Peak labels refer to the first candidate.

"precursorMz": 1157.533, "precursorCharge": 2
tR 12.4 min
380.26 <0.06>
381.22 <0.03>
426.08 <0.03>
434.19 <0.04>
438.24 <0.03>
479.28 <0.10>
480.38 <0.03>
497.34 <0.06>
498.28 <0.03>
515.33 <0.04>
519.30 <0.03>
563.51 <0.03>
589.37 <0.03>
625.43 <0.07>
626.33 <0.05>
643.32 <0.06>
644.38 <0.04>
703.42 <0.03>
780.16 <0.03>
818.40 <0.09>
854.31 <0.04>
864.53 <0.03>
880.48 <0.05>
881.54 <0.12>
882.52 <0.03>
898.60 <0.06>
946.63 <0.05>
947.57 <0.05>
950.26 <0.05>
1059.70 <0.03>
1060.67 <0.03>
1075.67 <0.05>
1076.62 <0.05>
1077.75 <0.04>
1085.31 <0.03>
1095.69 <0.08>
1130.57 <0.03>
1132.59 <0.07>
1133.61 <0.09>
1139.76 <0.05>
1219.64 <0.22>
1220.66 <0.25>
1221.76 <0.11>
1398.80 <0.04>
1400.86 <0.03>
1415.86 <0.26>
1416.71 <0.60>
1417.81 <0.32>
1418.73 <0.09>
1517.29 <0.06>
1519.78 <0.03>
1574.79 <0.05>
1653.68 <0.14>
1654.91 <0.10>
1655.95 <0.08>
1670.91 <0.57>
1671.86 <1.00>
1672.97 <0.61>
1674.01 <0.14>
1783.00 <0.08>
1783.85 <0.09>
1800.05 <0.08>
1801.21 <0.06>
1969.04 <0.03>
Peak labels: 589.37 y5; 703.42 y6 +N; 818.40 y7 +N[Deamidated]; 947.57 y8 +E; 1133.61 y9 +W; 1220.66 y10 +S; 1416.71 y12 +PV; 1574.79 y14 +GT; 1671.86 y15 +P; 1800.05 y16 +Q; 950.26 y17²⁺ +V; 515.33 b5; 643.32 b6 +Q; 898.60 b9 +PGT; 1398.80 y12-H2O; 1653.68 y15-H2O; 1783.00 y16-NH3; 1969.04 y18-NH3; 497.34 b5-H2O; 625.43 b6-H2O; 880.48 b9-H2O; 881.54 b9-NH3; 882.52 b9-NH3 iso1; 1221.76 y10 iso1; 1417.81 y12 iso1; 1672.97 y15 iso1; 1783.85 y16-NH3 iso1; 1801.21 y16 iso1
Candidate: EQASVQPGTPVSWEN[Deamidated]NAENQK, 65% or EQASVQPGTPVSWENNAENQ[Deamidated]K, 10% or EQASVQPGTPVSWENN[Deamidated]AENQK, 10% or EQASVQPGTPVSWENNAEN[Deamidated]QK, 10%
Too few site-determining ions to place the modification firmly.
Species: Rattus norvegicus
Measured neutral mass: 2313.051 Da

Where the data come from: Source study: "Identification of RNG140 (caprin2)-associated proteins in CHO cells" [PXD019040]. Species of origin: Rattus norvegicus. Conditions of this sample: strain: CHO; material: cells; genotype: stable expression of RNG140-GFP; treatment: anti-GFP immunoprecipitation; extract: immunoprecipitate, in-gel trypsin digest. The proteins had been digested by trypsin. The data come from LTQ Orbitrap Elite. Fragment tolerance: 0.5 m/z.